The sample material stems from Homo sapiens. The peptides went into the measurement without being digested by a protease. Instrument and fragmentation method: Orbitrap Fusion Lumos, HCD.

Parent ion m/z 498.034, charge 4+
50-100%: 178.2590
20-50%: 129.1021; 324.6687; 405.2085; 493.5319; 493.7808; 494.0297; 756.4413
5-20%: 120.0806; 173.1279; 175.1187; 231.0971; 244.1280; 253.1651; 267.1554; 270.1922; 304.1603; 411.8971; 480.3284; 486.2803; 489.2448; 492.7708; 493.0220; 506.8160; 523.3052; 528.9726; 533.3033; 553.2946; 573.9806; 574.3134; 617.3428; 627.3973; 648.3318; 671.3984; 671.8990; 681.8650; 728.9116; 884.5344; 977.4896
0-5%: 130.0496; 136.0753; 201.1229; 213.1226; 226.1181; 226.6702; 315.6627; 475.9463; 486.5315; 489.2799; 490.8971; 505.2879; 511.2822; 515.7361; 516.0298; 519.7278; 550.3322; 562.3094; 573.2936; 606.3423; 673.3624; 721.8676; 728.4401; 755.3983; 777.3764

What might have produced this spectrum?
  LRPLFEKKSLEDKTER	99%

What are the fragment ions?
175.1187 (y1), 304.1603 (y2), 405.2085 (y3), 533.3033 (y4), 267.1554 (y4^2+), 648.3318 (y5), 324.6687 (y5^2+), 777.3764 (y6), 977.4896 (y8), 489.2448 (y8^2+), 553.2946 (y9^2+), 617.3428 (y10^2+), 411.8971 (y10^3+), 681.8650 (y11^2+), 755.3983 (y12^2+), 573.9806 (y14^3+), 270.1922 (b2), 480.3284 (b4), 627.3973 (b5), 756.4413 (b6), 884.5344 (b7), 506.8160 (b8^2+), 550.3322 (b9^2+), 671.3984 (b11^2+), 728.9116 (b12^2+), 486.2803 (b12^3+), 528.9726 (b13^3+), 315.6627 (y5-H2O^2+), 253.1651 (b2-NH3), 728.4401 (a6), 493.5319 (prec-H2O^4+), 493.7808 (prec-NH3^4+), 173.1279 (SL-CO internal), 201.1229 (SL internal), 231.0971 (TE internal), 244.1280 (DK internal), 120.0806 (imm. F), 494.0297 (prec-NH3^4+ iso1), 574.3134 (y14^3+ iso1), 671.8990 (b11^2+ iso1)

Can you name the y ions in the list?
y1, y2, y3, y4, y5, y6, y8, y9, y10, y11, y12 and y14.

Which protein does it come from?
Prothrombin (F2, P00734), residues 338 to 353.

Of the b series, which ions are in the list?
b2, b4, b5, b6, b7, b8, b9, b11, b12 and b13.

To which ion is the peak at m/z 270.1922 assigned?
The signal at m/z 270.1922 is annotated b2: the first 2 residues (LR), charge 1+.